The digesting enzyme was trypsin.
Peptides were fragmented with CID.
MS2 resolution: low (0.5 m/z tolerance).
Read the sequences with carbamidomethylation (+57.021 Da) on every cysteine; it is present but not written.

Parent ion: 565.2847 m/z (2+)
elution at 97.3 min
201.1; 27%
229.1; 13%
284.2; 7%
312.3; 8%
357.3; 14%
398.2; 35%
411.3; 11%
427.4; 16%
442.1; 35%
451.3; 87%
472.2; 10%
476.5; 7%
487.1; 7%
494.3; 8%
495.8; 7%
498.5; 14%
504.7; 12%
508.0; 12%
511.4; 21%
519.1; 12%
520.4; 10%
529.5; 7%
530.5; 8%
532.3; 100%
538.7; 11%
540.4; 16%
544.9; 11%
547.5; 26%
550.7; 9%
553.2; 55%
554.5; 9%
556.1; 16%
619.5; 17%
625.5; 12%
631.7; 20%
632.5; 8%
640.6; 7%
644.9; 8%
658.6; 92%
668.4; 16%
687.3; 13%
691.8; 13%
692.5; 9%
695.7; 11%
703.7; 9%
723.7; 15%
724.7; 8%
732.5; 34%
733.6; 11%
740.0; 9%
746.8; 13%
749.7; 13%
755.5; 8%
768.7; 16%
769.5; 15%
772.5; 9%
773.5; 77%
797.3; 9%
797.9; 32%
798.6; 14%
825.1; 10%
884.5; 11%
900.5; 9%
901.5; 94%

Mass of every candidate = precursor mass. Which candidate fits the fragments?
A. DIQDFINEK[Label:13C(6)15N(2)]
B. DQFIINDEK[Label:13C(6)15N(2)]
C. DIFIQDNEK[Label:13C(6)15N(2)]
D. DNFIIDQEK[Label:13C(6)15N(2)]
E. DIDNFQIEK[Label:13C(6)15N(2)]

Option A.

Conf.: very high, 99%
What each peak is: 901.5 = y7; 658.6 = y5; 451.3 = y7 2+; 773.5 = y6; 398.2 = y3; 732.5 = b6; 511.4 = y4; 619.5 = b5; 357.3 = b3; 229.1 = b2; 508.0 = y8 2+; 884.5 = y7-NH3; 733.6 = b6 13C; 472.2 = b4; 755.5 = y6-H2O; 640.6 = y5-H2O; 284.2 = y2